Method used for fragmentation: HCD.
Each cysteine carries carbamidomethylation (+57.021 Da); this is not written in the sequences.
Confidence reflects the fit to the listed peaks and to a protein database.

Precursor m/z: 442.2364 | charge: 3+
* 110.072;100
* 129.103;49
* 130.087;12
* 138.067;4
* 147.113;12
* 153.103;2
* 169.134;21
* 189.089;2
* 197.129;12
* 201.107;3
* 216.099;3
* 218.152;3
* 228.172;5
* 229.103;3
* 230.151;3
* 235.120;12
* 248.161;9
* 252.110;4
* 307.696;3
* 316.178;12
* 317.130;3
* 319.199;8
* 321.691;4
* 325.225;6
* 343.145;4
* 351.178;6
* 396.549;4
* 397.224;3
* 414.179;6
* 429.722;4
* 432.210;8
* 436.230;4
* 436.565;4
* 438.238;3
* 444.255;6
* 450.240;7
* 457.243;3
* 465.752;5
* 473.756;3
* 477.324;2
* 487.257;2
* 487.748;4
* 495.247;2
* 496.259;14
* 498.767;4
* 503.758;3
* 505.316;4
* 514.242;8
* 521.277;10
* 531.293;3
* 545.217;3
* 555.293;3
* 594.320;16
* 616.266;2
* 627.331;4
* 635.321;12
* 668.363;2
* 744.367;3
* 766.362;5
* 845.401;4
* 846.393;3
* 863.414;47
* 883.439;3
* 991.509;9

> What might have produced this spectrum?
HPVKPMNAMATK
How sure: 99%

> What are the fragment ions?
147.11 y(1), 248.16 y(2), 319.20 y(3), 450.24 y(4), 521.28 y(5), 635.32 y(6), 766.36 y(7), 863.41 y(8), 432.21 y(8)++, 991.51 y(9), 496.26 y(9)++, 594.32 y(11)++, 396.55 y(11)+++, 235.12 b(2), 503.76 b(9)++, 129.10 y(1)-H2O, 130.09 y(1)-NH3, 230.15 y(2)-H2O, 845.40 y(8)-H2O, 846.39 y(8)-NH3, 487.26 y(9)-H2O++, 487.75 y(9)-NH3++, 316.18 b(3)-H2O, 429.72 b(8)-NH3++, 436.23 p-H2O+++, 169.13 int(PV-CO), 197.13 int(PV), 201.11 int(PM-CO), 228.17 int(VK), 229.10 int(PM), 317.13 int(MNA), 325.23 int(PVK), 343.15 int(PMN), 414.18 int(PMNA), 110.07 immonium H, 436.57 p-H2O+++ 13C